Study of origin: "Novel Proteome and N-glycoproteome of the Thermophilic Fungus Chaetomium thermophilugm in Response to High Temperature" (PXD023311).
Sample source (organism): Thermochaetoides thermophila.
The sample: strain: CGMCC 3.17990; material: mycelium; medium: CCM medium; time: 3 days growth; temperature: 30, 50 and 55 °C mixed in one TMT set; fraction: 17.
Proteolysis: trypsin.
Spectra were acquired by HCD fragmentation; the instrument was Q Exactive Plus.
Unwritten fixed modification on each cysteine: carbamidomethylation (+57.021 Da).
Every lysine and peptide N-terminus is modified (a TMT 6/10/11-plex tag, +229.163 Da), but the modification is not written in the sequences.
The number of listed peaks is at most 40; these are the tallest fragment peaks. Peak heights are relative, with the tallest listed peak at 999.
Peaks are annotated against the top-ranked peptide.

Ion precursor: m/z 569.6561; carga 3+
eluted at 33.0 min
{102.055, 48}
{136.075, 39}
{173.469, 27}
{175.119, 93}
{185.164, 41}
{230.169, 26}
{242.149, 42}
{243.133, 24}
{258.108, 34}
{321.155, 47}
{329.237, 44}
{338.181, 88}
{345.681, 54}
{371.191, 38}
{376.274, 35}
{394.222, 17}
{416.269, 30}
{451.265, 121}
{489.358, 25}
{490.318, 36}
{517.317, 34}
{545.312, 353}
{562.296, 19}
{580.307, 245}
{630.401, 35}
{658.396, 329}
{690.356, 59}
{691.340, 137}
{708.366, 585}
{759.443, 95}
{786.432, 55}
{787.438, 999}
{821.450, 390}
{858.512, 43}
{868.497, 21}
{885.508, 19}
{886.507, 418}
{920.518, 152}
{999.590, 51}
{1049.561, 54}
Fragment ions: 175.119 [y1]; 338.181 [y2]; 451.265 [y3]; 580.307 [y4]; 708.366 [y5]; 821.450 [y6]; 920.518 [y7]; 1049.561 [y8]; 329.237 [b1]; 416.269 [b2]; 545.312 [b3]; 658.396 [b4]; 787.438 [b5]; 886.507 [b6]; 999.590 [b7]; 321.155 [y2-NH3]; 562.296 [y4-H2O]; 690.356 [y5-H2O]; 691.340 [y5-NH3]; 345.681 [y5-H2O²⁺]; 868.497 [b6-H2O]; 517.317 [a3]; 630.401 [a4]; 759.443 [a5]; 858.512 [a6]; 242.149 [int. IQ]; 243.133 [int. EL]; 258.108 [int. QE]; 371.191 [int. IQE]; 102.055 [imm E]; 136.075 [imm Y]; 230.169 [tag ion]
Peptide call: VSELEVIQELYR
Conf.: 99%
PTMs: only the fixed ones
Formula: C74[13C]4H128N17[15N]O24
Intensity explained: 95%
Bond coverage: 11 of 11
Source protein: Putative GATA zinc finger protein (CTHT_0039030, G0S3V6)
Protein positions: 530-541
Observed mass: 1705.946 Da
Residues whose order the peaks leave open: none